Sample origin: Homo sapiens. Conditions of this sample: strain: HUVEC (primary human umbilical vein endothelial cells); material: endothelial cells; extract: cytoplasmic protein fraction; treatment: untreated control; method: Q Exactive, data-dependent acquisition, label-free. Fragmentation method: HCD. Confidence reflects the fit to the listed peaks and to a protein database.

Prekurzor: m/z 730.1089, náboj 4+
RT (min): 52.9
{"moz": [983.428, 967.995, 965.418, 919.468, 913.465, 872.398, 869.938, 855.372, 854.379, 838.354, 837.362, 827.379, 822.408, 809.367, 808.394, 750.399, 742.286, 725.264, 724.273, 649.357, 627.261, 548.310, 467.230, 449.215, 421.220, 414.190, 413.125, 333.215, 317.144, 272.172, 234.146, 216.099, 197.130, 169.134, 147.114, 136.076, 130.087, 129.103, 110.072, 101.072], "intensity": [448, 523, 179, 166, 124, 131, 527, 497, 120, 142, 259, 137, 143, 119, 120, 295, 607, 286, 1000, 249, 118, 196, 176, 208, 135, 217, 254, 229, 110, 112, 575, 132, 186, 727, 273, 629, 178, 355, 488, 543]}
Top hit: ETVHC[+57.0215]DLQPVGPERGEVTYTTSQVSK (almost certain)
Calculated mass: 2916.3924 Da | Mass error: +4.8 ppm | Protein: Endoglin (ENG, P17813) | Residues: 26-51 | Protein's organism: Homo sapiens
Identified fragments: 724.27 b6-H2O, 169.13 internal-PV-CO, 136.08 Y immonium, 742.29 b6, 234.15 y2, 101.07 Q immonium, 869.94 y16²⁺, 968.00 y18²⁺, 855.37 b7, 110.07 H immonium, 983.43 b8, 129.10 y1-H2O, 750.40 y7, 147.11 y1, 837.36 b7-H2O, 413.13 internal-HC[+57.0215]D, 649.36 y6, 333.22 y3, 449.22 b4-H2O, 548.31 y5, 197.13 internal-PV, 965.42 b8-H2O, 130.09 y1-NH3, 467.23 b4, 919.47 y17²⁺, 827.38 a7, 216.10 internal-SQ, 913.47 y8, 627.26 b5